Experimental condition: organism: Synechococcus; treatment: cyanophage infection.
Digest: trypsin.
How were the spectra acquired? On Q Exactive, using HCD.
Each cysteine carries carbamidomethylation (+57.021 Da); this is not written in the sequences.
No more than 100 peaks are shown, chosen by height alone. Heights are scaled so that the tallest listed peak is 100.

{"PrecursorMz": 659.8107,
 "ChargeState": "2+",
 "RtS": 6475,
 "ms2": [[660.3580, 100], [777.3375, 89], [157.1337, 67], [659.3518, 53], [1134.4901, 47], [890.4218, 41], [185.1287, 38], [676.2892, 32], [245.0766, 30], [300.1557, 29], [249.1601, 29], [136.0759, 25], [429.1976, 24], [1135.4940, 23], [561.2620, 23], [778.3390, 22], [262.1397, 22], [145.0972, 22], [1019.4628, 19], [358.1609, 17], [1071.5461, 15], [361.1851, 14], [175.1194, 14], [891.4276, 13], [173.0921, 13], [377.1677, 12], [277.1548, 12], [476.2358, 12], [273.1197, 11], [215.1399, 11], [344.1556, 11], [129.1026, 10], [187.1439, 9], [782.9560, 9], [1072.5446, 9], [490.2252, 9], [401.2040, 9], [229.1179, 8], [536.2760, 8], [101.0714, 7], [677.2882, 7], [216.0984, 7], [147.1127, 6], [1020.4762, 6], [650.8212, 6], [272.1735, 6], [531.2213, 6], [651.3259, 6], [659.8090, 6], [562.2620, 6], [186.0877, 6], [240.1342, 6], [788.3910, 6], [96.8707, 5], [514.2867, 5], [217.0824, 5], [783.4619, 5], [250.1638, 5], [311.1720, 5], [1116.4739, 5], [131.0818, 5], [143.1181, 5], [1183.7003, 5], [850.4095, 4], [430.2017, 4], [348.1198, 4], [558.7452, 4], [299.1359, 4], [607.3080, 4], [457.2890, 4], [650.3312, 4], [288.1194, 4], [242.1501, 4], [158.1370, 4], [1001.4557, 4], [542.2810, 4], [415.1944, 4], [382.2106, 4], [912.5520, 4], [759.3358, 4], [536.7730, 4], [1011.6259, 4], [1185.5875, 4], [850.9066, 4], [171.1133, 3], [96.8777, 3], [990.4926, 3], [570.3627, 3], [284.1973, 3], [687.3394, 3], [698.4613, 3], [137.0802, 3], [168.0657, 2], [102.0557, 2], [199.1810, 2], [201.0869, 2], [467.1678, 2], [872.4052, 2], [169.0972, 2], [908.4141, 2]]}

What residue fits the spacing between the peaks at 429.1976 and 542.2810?
With a residue mass of 113.0841, leucine or isoleucine (L/I) matches the gap of 113.0834.

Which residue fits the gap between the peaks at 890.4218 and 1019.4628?
The gap equals 129.0410 and corresponds to glutamate (E), which has a residue mass of 129.0426.

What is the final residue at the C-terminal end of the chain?
Arginine, written R.

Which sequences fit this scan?
ALDELTDAEGER, probability 99%

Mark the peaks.
y1 = 175.12; y3 = 361.19; y4 = 490.23; y5 = 561.26; y6 = 676.29; y7 = 777.34; y8 = 890.42; y9 = 1019.46; y10 = 1134.49; b2 = 185.13; b3 = 300.16; b4 = 429.20; b5 = 542.28; y3-NH3 = 344.16; y8-H2O = 872.41; y9-H2O = 1001.46; y10-H2O = 1116.47; y10-H2O++ = 558.75; a2 = 157.13; a4 = 401.20; a5 = 514.29; precursor++ = 659.81; internal AE-CO = 173.09; internal LT-CO = 187.14; internal AE = 201.09; internal LT = 215.14; internal TD = 217.08; internal LD = 229.12; internal DE = 245.08; internal TDA = 288.12; internal LDE = 358.16; E immonium = 102.06; a2 M+1 = 158.14; b4 M+1 = 430.20; y5 M+1 = 562.26; y6 M+1 = 677.29; y7 M+1 = 778.34; y8 M+1 = 891.43; y10 M+1 = 1135.49

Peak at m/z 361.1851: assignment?
The annotation at m/z 361.1851 is y3, which stands for the last 3 residues (GER), charge 1+.

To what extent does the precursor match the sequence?
Referenced to the computed m/z of 659.8097, the error is +1.5 ppm.